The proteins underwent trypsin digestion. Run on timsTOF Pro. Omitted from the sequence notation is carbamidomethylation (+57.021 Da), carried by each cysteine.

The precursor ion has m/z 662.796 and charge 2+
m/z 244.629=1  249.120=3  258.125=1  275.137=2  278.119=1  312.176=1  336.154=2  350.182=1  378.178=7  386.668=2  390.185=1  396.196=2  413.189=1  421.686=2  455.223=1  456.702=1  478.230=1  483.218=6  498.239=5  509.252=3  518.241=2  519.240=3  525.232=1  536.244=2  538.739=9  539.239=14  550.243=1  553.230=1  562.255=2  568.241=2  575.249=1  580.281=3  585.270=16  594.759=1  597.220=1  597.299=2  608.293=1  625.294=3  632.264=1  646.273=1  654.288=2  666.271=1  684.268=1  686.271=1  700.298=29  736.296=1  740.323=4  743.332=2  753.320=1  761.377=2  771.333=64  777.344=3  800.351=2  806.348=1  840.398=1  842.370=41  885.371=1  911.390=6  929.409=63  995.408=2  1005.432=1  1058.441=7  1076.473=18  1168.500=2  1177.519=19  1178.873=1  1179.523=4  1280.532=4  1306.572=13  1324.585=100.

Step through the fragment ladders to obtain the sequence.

Precursor m/z 662.796 at 2+ works out to 1323.577 Da neutral mass.

y ladder as read from the C-terminus, with water plus a proton (19.018) as the base:
y2 312.176: +293.158 = perhaps H + R (order unknown)
y? 498.239: +186.063 = perhaps W, or A + D, or E + G (order unknown)
y? 585.270: +87.031 = S
y? 700.298: +115.028 = D
y? 771.333: +71.035 = A
y? 842.370: +71.037 = A
y? 929.409: +87.039 = S
y? 1076.473: +147.064 = F
y? 1177.519: +101.046 = T
What remains between the final y ion and the whole peptide (MH+)? 147.07 = F

The b series goes from the N-terminus, and its starting value is a proton (1.007):
b2 249.120: +248.113 = perhaps F + T (order unknown)
b4 483.218: +234.098 = perhaps A + Y, or F + S, or H + P (order unknown)
b6 625.294: +142.076 = possibly A + A
b7 740.323: +115.029 = D

Combined: FTFSAADS{186.063}{293.158}. These steps give only the mass of each gap.

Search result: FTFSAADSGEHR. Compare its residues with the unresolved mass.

- GE: calculated 186.064, observed 186.063
- HR: calculated 293.160, observed 293.158
The whole peptide comes to 1323.584 Da, against 1323.577 measured.

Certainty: near certain, 99%
Ion assignments:
- b2, 249.12
- y2, 312.18
- int TFS, 336.15
- b3-H2O, 378.18
- y8²⁺, 421.69
- a4, 455.22
- b4, 483.22
- y4, 498.24
- b5-H2O, 536.24
- y10²⁺, 538.74
- y5-NH3, 568.24
- y5, 585.27
- a6, 597.30
- b6, 625.29
- precursor-NH3²⁺, 654.29
- y6, 700.30
- b7, 740.32
- y7-H2O, 753.32
- y7, 771.33
- y8, 842.37
- y9-H2O, 911.39
- y9, 929.41
- b10-H2O, 995.41
- y10, 1076.47
- y11, 1177.52
- precursor, 1324.59